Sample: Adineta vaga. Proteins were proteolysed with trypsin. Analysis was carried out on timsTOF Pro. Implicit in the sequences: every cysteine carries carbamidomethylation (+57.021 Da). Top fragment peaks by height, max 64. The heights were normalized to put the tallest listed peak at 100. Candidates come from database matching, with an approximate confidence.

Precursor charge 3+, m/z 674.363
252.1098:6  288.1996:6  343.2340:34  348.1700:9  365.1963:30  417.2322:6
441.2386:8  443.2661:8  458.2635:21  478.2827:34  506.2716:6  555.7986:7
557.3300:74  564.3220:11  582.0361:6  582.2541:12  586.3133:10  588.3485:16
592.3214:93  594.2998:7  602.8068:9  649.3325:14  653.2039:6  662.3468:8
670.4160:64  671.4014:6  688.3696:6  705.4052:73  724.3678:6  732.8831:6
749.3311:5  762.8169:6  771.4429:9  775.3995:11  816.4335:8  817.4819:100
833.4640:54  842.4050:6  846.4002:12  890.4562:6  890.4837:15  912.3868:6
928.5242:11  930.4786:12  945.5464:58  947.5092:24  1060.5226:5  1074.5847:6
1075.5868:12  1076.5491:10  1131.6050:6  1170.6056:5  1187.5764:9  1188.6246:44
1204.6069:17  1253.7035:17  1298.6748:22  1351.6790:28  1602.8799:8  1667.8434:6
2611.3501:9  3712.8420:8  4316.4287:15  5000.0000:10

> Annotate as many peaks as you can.
343.23 = y3 +PVK | 458.26 = y4 +D | 557.33 = y5 +V | 670.42 = y6 +L | 817.48 = y7 +F | 945.55 = y8 +Q | 1074.58 = y9 +E | 1131.61 = y10 +G | 1188.62 = y11 +G | 252.11 = b2 +NH | 365.20 = b3 +I | 478.28 = b4 +L | 592.32 = b5 +N | 705.41 = b6 +L | 833.46 = b7 +Q | 417.23 = b7^2 | 890.48 = b8 +G | 947.51 = b9 +G | 1076.55 = b10 +E | 1204.61 = b11 +Q | 602.81 = b11^2 | 1351.68 = b12 +F | 732.88 = b13^2 +L | 441.24 = y4-NH3 | 928.52 = y8-NH3 | 1298.67 = y12-H2O | 348.17 = b3-NH3 | 816.43 = b7-NH3 | 930.48 = b9-NH3 | 1187.58 = b11-NH3 | 594.30 = b11-NH3^2 | 724.37 = b13-NH3^2 | 564.32 = a5

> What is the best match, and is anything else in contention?
NHILNLQGGEQFLVDPVK (0.99)

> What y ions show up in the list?
y3, y4, y5, y6, y7, y8, y9, y10 and y11.